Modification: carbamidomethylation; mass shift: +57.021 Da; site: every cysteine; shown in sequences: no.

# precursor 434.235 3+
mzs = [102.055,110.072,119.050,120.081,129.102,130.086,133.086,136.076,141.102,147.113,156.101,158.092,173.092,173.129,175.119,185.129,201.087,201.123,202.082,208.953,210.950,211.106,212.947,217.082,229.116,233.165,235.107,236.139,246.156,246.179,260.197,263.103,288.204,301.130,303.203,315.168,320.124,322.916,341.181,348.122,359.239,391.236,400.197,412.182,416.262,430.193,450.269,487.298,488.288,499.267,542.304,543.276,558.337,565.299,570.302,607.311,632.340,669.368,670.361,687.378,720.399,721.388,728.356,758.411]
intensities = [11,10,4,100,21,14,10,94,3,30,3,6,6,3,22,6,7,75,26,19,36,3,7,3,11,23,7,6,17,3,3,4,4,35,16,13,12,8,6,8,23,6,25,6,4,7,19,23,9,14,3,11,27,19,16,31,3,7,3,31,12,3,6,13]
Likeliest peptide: DISNLAEAQLAR, high, 99%
Formula: C54H93N17O20
Theoretical neutral mass: 1299.6783 Da
Bonds covered: 9 of 11
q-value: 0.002
Observed mass: 1299.683 Da
Residues the ladder does not order: D1-I2, S3-N4
Assignments: 102.055 imm E, 158.092 y1-17, 175.119 y1, 201.123 a2, 211.106 b2-18, 229.116 b2, 246.156 y2, 315.168 internal ISN, 359.239 y3, 412.182 b4-18, 430.193 b4, 487.298 y4, 543.276 b5, 558.337 y5, 669.368 y6-18, 687.378 y6, 758.411 y7

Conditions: The proteins underwent trypsin digestion. The mass spectrometer used was Q Exactive HF, with HCD as the fragmentation method.